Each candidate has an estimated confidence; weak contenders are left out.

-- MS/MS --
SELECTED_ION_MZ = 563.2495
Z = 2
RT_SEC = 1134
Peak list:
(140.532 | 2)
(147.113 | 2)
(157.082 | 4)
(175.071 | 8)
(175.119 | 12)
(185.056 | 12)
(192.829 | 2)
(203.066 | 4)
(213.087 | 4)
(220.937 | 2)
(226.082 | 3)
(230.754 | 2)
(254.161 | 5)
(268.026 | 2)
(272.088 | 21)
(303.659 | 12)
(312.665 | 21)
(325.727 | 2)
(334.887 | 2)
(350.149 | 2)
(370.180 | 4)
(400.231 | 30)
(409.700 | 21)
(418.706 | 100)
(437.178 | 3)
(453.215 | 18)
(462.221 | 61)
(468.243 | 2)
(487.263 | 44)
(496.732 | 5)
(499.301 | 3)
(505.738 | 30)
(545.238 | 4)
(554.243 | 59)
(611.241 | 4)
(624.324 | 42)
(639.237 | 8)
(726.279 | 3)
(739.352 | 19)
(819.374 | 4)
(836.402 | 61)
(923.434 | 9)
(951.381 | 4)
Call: DSSPDHSPQR
Confidence: high
Modifications: none | Calculated monoisotopic mass: 1124.4847 Da | Precursor error: -0.2 ppm | Explained intensity: 94% | Cleavages seen: 8 of 9
Marked peaks: 175.071 [a2], 175.119 [y1], 185.056 [b2-H2O], 203.066 [b2], 213.087 [int. PD], 272.088 [b3-H2O], 303.659 [y5-H2O^2], 312.665 [y5^2], 350.149 [int. PDH], 370.180 [y6^2], 400.231 [y3], 409.700 [y7-H2O^2], 418.706 [y7^2], 437.178 [int. SPDH], 453.215 [y8-H2O^2], 462.221 [y8^2], 487.263 [y4], 496.732 [y9-H2O^2], 505.738 [y9^2], 554.243 [prec-H2O^2], 611.241 [a6], 624.324 [y5], 639.237 [b6], 726.279 [b7], 739.352 [y6], 819.374 [y7-NH3], 836.402 [y7], 923.434 [y8], 951.381 [b9]

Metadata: The analysed material came from Arabidopsis thaliana. Protease used: trypsin.